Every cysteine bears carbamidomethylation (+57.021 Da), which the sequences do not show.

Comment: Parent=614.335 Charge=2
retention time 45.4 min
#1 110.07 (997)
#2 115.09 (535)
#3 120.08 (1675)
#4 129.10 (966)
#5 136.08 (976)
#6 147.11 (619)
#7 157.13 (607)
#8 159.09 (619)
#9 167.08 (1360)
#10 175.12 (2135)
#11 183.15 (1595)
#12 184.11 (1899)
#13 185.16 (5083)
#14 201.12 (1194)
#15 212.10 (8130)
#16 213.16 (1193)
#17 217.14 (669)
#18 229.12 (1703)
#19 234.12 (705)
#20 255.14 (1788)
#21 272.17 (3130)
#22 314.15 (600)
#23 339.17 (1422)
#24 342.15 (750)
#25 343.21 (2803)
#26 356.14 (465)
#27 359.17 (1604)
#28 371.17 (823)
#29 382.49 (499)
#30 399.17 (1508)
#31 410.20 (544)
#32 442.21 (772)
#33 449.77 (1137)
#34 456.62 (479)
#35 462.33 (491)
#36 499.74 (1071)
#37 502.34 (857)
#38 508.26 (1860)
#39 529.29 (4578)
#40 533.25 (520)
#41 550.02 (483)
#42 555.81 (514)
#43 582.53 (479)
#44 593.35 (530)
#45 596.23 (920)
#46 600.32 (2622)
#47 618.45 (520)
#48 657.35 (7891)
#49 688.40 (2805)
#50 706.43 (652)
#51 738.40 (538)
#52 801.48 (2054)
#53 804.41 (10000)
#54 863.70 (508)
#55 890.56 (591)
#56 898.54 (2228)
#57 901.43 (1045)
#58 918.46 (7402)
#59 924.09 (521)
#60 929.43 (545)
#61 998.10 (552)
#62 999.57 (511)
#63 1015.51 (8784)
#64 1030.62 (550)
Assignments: 175.12 y1 +R; 272.17 y2 +P; 343.21 y3 +A; 529.29 y4 +W; 600.32 y5 +A; 657.35 y6 +G; 804.41 y7 +F; 918.46 y8 +N; 1015.51 y9 +P; 508.26 y9++; 213.16 b2 +LV; 255.14 y2-NH3; 901.43 y8-NH3; 499.74 y9-NH3++; 185.16 a2; 184.11 internal PN-CO; 212.10 internal PN; 359.17 internal PNF; 120.08 imm. F; 159.09 imm. W
What it could be:
  LVPNFGAWAPR | very high
PTMs: none | Calculated mass: 1226.6560 Da | Share of listed intensity explained: 66% | Cleavages seen: 9 of 10 | Residues the ladder does not order: L1-V2

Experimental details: Conditions of this sample: run type: standard. Peptide fragmentation: HCD. Material: synthetic peptides.